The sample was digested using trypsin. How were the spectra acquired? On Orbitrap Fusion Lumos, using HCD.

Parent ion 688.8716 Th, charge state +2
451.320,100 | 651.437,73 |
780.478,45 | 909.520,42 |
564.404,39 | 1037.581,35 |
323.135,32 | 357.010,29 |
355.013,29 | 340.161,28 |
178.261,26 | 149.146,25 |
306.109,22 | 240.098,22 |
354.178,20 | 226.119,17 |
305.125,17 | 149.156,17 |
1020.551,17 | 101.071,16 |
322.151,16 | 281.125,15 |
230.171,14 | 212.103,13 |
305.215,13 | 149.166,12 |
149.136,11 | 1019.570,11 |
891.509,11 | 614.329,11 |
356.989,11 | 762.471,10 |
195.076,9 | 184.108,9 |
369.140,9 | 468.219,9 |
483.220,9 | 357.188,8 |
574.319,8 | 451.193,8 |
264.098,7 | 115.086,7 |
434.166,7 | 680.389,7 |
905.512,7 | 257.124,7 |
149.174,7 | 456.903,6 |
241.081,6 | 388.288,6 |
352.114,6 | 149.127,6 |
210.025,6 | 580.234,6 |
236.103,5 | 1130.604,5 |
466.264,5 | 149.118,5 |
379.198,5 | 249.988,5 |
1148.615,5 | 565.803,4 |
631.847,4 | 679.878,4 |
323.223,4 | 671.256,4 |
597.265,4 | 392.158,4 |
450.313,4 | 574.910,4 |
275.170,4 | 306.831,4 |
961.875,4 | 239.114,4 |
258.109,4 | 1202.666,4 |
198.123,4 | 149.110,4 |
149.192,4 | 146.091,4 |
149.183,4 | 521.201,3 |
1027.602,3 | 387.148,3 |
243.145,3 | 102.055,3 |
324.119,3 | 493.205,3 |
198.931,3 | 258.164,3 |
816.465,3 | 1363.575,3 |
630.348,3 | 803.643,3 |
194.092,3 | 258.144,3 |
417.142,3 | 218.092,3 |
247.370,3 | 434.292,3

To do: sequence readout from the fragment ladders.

A neutral mass of 1375.729 Da follows from the precursor at m/z 688.8716 with charge 2+.

y ladder as read from the C-terminus, with water plus a proton (19.018) as the base:
y1 451.320: +432.302 = K(+304.21)
y2 564.404: +113.084 = L/I
y3 651.437: +87.033 = S
y4 780.478: +129.041 = E
y5 909.520: +129.042 = E
y6 1037.581: +128.061 = Q
Taking the last y ion from MH+ leaves 339.15 = a gap of unknown composition

From a start of one proton (1.007), the b ions read from the N-terminal end:
b2 212.103: +211.096 = possibly N + P (order not shown)
b3 340.161: +128.058 = Q
b4 468.219: +128.058 = Q
b5 597.265: +129.046 = E

Reading, N- to C-terminus: {211.096}QQEESLK(tmtpro) (unresolved stretches are given as masses). Leu and Ile weigh the same, so both are written L.

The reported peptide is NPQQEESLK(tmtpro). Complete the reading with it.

211.096 Da is NP, whose residues add up to 211.096.
Its calculated mass is 1375.727 Da, and the precursor gives 1375.729.

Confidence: 99%
Peak annotations:
imm Q 101.071
imm E 102.055
a2 184.108
b2-H2O 194.092
b2-NH3 195.076
int PQ-CO 198.123
b2 212.103
int PQ 226.119
int QE-H2O 240.098
int QQ 257.124
int QE 258.109
cleaved tag 305.215
b3-H2O 322.151
b3-NH3 323.135
b3 340.161
int PQQ 354.178
int QEE-H2O 369.140
int QEE 387.148
y1-NH3 434.292
b4-NH3 451.193
y1 451.320
b4 468.219
int PQQE 483.220
y2 564.404
y7-H2O²⁺ 574.319
b5-NH3 580.234
b5 597.265
y8²⁺ 631.847
y3 651.437
y4-H2O 762.471
y4 780.478
y5-H2O 891.509
y5 909.520
y6-H2O 1019.570
y6-NH3 1020.551
y6 1037.581
y7-NH3 1148.615